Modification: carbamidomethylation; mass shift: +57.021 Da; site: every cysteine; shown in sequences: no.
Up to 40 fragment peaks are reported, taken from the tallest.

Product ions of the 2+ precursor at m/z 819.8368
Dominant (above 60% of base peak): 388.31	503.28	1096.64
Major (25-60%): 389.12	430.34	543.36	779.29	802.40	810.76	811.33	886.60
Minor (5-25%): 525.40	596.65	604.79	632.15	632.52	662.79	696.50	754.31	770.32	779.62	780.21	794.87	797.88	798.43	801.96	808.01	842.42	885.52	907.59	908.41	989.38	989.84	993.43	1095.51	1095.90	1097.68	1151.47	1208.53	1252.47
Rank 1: EWDGPM[+15.9949]QFEDPSGK, probability 99%
Modifications: oxidation on M6
Theoretical neutral mass: 1637.6668 Da
Precursor error: -4.7 ppm
Cleavages seen: 7 of 13
Protein match: Cytochrome c peroxidase, mitochondrial (AB1Y20_011687, A0AB34IJ87)
Fragment annotation: y4 (388.31), y4 isotope (389.12), y5 (503.28), y11 2+ (604.79), y6 (632.15), y7 (779.29), precursor-H2O 2+ (810.76), b7-H2O (842.42), y8 (907.59), b8-H2O (989.38), y10 (1151.47), y11 (1208.53)

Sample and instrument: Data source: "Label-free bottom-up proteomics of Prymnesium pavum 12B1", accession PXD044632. The biological material was derived from Prymnesium parvum. Lyophilized cells lysed in urea/SDS buffer, sonicated, reduced (DTT), alkylated (IAA), trypsin digested; nanoLC C18 (150 mm) 183-min gradient, Orbitrap Fusion positive mode, data-dependent HCD with ion-trap MS2. Experimental condition: strain: 12B1; material: lyophilized cell pellet; extract: tryptic peptides (urea/SDS lysate). Proteins were digested with trypsin. Recorded with CID fragmentation (instrument: Orbitrap Fusion). The fragment scans are low resolution (about ±0.5 m/z).